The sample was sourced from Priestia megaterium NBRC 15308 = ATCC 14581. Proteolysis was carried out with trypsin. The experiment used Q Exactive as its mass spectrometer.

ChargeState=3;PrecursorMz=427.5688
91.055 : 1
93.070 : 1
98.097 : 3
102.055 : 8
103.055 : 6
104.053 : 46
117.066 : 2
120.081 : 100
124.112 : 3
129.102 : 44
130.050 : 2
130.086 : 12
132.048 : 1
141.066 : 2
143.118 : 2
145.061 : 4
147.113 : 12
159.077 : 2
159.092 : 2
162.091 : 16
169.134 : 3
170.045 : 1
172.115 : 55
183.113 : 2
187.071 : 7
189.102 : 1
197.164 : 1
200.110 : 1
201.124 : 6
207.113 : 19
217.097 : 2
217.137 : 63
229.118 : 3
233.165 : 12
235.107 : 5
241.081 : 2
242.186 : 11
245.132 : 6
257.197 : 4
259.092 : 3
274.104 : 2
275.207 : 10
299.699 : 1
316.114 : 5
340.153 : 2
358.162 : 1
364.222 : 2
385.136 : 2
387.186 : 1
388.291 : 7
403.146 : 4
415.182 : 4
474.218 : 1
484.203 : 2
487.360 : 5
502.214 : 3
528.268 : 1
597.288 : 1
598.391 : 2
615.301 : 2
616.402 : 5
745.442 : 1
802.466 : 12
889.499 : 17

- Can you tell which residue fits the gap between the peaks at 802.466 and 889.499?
  A gap of 87.033 fits serine (S), residue mass 87.032.

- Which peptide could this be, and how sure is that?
  MLFSGEEVLKK [very high]

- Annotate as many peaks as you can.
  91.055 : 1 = none
93.070 : 1 = none
98.097 : 3 = none
102.055 : 8 = imm(E)
103.055 : 6 = none
104.053 : 46 = imm(M)
117.066 : 2 = internal SG-CO
120.081 : 100 = imm(F)
124.112 : 3 = none
129.102 : 44 = y1-H2O
130.050 : 2 = none
130.086 : 12 = y1-NH3
132.048 : 1 = none
141.066 : 2 = none
143.118 : 2 = none
145.061 : 4 = internal SG
147.113 : 12 = y1
159.077 : 2 = internal GE-CO
159.092 : 2 = none
162.091 : 16 = none
169.134 : 3 = none
170.045 : 1 = none
172.115 : 55 = none
183.113 : 2 = none
187.071 : 7 = internal GE
189.102 : 1 = none
197.164 : 1 = none
200.110 : 1 = none
201.124 : 6 = internal EV-CO
207.113 : 19 = internal FS-CO
217.097 : 2 = internal FS-H2O
217.137 : 63 = a2
229.118 : 3 = internal EV
233.165 : 12 = none
235.107 : 5 = internal FS
241.081 : 2 = internal EE-H2O
242.186 : 11 = internal LK
245.132 : 6 = b2
257.197 : 4 = y2-H2O
259.092 : 3 = internal EE
274.104 : 2 = internal SGE
275.207 : 10 = y2
299.699 : 1 = y5-H2O 2+
316.114 : 5 = internal GEE
340.153 : 2 = internal EEV-H2O
358.162 : 1 = internal EEV
364.222 : 2 = y6-H2O 2+
385.136 : 2 = none
387.186 : 1 = none
388.291 : 7 = y3
403.146 : 4 = internal SGEE
415.182 : 4 = internal GEEV
474.218 : 1 = none
484.203 : 2 = none
487.360 : 5 = y4
502.214 : 3 = none
528.268 : 1 = none
597.288 : 1 = none
598.391 : 2 = y5-H2O
615.301 : 2 = none
616.402 : 5 = y5
745.442 : 1 = y6
802.466 : 12 = y7
889.499 : 17 = y8